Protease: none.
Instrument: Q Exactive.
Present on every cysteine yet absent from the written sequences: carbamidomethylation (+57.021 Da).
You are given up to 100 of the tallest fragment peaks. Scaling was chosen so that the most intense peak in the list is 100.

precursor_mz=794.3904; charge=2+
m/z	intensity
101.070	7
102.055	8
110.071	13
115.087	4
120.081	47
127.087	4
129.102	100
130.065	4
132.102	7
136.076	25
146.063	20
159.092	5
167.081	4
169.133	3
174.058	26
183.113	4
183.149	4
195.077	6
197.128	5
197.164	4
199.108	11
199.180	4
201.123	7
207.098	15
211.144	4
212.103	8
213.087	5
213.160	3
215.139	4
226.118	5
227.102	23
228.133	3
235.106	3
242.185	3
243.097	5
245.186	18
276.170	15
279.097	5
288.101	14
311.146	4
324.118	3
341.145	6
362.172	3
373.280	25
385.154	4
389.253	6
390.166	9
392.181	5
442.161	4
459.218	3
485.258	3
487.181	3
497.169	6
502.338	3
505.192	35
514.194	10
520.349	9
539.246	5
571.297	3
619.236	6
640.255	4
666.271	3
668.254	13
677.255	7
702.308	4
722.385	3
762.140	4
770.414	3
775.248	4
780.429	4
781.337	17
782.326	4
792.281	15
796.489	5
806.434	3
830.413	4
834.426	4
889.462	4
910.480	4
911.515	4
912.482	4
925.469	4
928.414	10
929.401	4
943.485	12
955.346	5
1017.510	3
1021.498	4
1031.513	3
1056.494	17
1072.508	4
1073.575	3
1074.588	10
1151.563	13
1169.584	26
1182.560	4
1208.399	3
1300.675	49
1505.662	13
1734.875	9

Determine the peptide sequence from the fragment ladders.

Precursor neutral mass is 1586.766 Da (m/z 794.3904, charge state 2+).

y series, read from the C-terminus, starting from water plus a proton (19.018):
y1 132.102: +113.084 = L/I
y2 245.186: +113.084 = L/I
y3 373.280: +128.094 = K
y4 520.349: +147.069 = F
y6 796.489: +276.140 = maybe L/I + Y; order not shown
y7 911.515: +115.026 = D
y8 1074.588: +163.073 = Y
y10 1300.675: +226.087 = maybe E + P; order not shown
Step from the last y ion to MH+: 287.10 = an open gap

Reading the b ions from the N-terminus, with a proton (1.007) as the start:
b1 174.058: +173.051 = M with the terminal +42.01
b2 288.101: +114.043 = N
b3 385.154: +97.053 = P
b4 514.194: +129.040 = E
b5 677.255: +163.061 = Y
b6 792.281: +115.026 = D
b7 955.346: +163.065 = Y

Across the two ladders, b 955.346 to the complement of y 520.349: 113.09 = L/I

Matched peptide: (ac)-MNPEYDYLFKLL. Calculated mass: 1586.769 Da. These steps cannot tell L from I.

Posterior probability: 0.99
What each peak is: {"y1": 132.102, "y2": 245.186, "y3": 373.280, "y4": 520.349, "y6": 796.489, "y7": 911.515, "y8": 1074.588, "y10": 1300.675, "b1": 174.058, "b2": 288.101, "b3": 385.154, "b4": 514.194, "b5": 677.255, "b6": 792.281, "b7": 955.346, "y4-H2O": 502.338, "b4-NH3": 497.169, "b6-NH3": 775.248, "a1": 146.063, "internal-NPE": 341.145, "internal-LFK": 389.253, "internal-PEY": 390.166, "internal-DYL": 392.181, "internal-YDY": 442.161, "internal-PEYD": 505.192, "internal-DYLF": 539.246, "internal-PEYDY": 668.254, "internal-PEYDYL": 781.337, "imm(E)": 102.055, "imm(F)": 120.081, "imm(Y)": 136.076}